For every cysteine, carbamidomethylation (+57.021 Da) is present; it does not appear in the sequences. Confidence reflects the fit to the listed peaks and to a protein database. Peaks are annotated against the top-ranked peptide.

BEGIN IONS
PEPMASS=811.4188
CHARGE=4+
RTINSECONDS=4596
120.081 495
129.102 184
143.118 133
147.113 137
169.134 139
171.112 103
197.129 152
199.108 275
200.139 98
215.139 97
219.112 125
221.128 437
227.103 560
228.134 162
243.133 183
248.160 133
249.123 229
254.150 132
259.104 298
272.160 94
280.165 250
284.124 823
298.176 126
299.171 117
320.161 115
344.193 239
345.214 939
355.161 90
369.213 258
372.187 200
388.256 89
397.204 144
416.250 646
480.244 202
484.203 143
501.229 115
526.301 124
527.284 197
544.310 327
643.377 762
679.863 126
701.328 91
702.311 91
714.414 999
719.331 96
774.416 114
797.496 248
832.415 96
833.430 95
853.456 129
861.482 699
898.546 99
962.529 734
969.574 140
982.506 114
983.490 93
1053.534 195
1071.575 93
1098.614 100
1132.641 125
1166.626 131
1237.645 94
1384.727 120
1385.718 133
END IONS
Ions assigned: 147.113 is y1 +K; 248.160 is y2 +T; 345.214 is y3 +P; 416.250 is y4 +A; 544.310 is y5 +Q; 643.377 is y6 +V; 714.414 is y7 +A; 861.482 is y8 +F; 962.529 is y9 +T; 1132.641 is y11 +GI; 679.863 is y13(2+) +PE; 259.104 is b3 +GSN; 372.187 is b4 +L; 501.229 is b5 +E; 719.331 is b7 +FA; 832.415 is b8 +L; 129.102 is y1-H2O; 526.301 is y5-H2O; 527.284 is y5-NH3; 355.161 is b4-NH3; 484.203 is b5-NH3; 701.328 is b7-H2O; 702.311 is b7-NH3; 982.506 is b19-H2O(2+); 344.193 is a4; 143.118 is internal LG-CO; 169.134 is internal PV-CO; 171.112 is internal LG; 197.129 is internal PV; 199.108 is internal PT; 200.139 is internal NL-CO; 215.139 is internal IT; 219.112 is internal FA; 221.128 is internal TF-CO; 227.103 is internal PE; 228.134 is internal NL; 243.133 is internal LE; 249.123 is internal TF; 254.150 is internal GIT-H2O; 272.160 is internal GIT; 284.124 is internal PEG; 299.171 is internal AVQ; 320.161 is internal TFA; 397.204 is internal PEGI; 120.081 is imm. F; 833.430 is b8+i
Peptide: GSNLEFALGYSHPVVIEAPEGITFAVQAPTK 90%
Mods: none; Error: -6.1 ppm; Bond coverage: 16 of 30; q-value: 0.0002; Protein: Large ribosomal subunit protein uL6 (rplF, P9WH81); Protein positions: 101-131; Species: Mycobacterium tuberculosis

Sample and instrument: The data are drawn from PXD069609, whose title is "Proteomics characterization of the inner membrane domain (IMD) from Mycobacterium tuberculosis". The sample comes from Mycobacterium tuberculosis TBR27. Membrane domains of Mycobacterium tuberculosis were separated by sucrose density gradient into the inner membrane domain (IMD) and the conventional plasma membrane-cell wall fraction (PM-CW). Proteomes were compared in biological triplicates. A separate IP experiment used PyrD-HA to purify IMD vesicles, with wild-type as negative control. Sample conditions: material: inner membrane domain fraction; medium: Middlebrook 7H9 with OADC. The peptides come from proteins digested with trypsin. Instrument of acquisition: Q Exactive.